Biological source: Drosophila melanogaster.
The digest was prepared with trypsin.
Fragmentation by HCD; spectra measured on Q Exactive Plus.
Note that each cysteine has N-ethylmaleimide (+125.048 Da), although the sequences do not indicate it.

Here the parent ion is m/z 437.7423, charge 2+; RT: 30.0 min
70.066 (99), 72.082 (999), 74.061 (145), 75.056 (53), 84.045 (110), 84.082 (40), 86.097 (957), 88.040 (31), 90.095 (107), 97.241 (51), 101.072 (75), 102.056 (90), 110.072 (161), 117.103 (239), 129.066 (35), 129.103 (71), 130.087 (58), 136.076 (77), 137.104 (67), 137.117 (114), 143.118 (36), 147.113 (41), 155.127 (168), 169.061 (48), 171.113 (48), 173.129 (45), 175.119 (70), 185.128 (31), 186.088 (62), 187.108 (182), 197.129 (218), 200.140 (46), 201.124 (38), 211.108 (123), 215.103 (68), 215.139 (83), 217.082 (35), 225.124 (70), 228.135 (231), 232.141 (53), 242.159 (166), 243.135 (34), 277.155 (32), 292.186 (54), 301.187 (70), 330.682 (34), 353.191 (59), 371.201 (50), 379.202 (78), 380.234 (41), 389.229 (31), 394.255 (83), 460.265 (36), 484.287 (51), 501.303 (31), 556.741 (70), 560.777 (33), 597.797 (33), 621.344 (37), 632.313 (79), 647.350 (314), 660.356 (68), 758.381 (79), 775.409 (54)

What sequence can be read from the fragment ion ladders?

Charge 2+ and m/z 437.7423 put the neutral mass of the precursor at 873.470 Da.

Starting from water plus a proton (19.018), the y series reads from the C-terminus:
y1 155.127: +136.109 = K(+8.01)
y2 242.159: +87.032 = S
y3 371.201: +129.042 = E
y4 484.287: +113.086 = L/I
y5 647.350: +163.063 = Y
y6 775.409: +128.059 = Q
Whole peptide (MH+) minus the last y ion: 99.07 = V

The sequence assigned to this spectrum is VQYLESK[Label:13C(6)15N(2)], and its computed mass is 873.469 Da. The mass differences alone cannot distinguish L from I.

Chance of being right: 0.99
Peak labels:
- 72.08: imm. V
- 84.05: imm. E-H2O
- 86.10: imm. L/I
- 101.07: imm. Q
- 102.06: imm. E
- 136.08: imm. Y
- 137.12: y1-H2O
- 155.13: y1
- 200.14: a2
- 211.11: b2-NH3
- 215.14: LE-CO internal
- 217.08: ES internal
- 225.12: LE-H2O internal
- 228.14: b2
- 242.16: y2
- 243.14: LE internal
- 277.16: YL internal
- 353.19: y3-H2O
- 371.20: y3
- 379.20: y6-H2O++
- 484.29: y4
- 647.35: y5
- 758.38: y6-NH3
- 775.41: y6